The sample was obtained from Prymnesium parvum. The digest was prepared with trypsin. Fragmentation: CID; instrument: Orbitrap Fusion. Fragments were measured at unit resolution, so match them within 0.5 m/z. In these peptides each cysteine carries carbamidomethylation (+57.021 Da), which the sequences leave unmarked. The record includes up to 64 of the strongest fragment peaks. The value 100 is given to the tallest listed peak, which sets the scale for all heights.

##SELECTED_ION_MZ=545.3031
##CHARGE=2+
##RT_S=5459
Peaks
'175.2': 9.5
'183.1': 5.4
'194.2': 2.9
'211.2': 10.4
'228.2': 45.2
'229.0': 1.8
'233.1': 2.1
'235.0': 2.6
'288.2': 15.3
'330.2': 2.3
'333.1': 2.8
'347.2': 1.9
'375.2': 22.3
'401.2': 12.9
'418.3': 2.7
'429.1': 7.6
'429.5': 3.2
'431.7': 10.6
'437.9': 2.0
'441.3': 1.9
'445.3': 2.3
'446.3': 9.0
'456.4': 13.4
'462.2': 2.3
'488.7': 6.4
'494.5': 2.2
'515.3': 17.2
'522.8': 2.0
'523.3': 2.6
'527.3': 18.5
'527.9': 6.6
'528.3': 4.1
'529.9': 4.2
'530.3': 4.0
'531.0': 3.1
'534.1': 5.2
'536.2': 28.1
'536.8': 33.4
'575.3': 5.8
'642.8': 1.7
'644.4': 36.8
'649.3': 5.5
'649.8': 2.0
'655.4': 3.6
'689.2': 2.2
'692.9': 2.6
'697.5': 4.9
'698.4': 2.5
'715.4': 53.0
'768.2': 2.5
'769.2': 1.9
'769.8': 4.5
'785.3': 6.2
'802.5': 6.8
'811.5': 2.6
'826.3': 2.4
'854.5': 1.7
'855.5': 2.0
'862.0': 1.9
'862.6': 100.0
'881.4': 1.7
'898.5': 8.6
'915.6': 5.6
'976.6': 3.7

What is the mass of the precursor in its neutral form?
The value is 1088.592 Da, the product of (m/z − 1.00728) and 2.

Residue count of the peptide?
Length: 9 residues.

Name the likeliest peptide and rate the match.
LNFAENLLR (confidence 99%)

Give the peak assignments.
  175.2 y1
  211.2 b2-NH3
  228.2 b2
  288.2 y2
  375.2 b3
  401.2 y3
  418.3 a4
  431.7 y7(2+)
  446.3 b4
  515.3 y4
  536.8 precursor-H2O(2+)
  575.3 b5
  644.4 y5
  689.2 b6
  697.5 y6-H2O
  715.4 y6
  802.5 b7
  862.6 y7
  898.5 b8-NH3
  915.6 b8
  976.6 y8

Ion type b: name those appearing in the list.
b2, b3, b4, b5, b6, b7 and b8.

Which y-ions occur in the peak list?
y1, y2, y3, y4, y5, y6, y7 and y8.

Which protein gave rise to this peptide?
Acetoacetate--CoA ligase (AB1Y20_007478, A0AB34IV47), residues 127 to 135.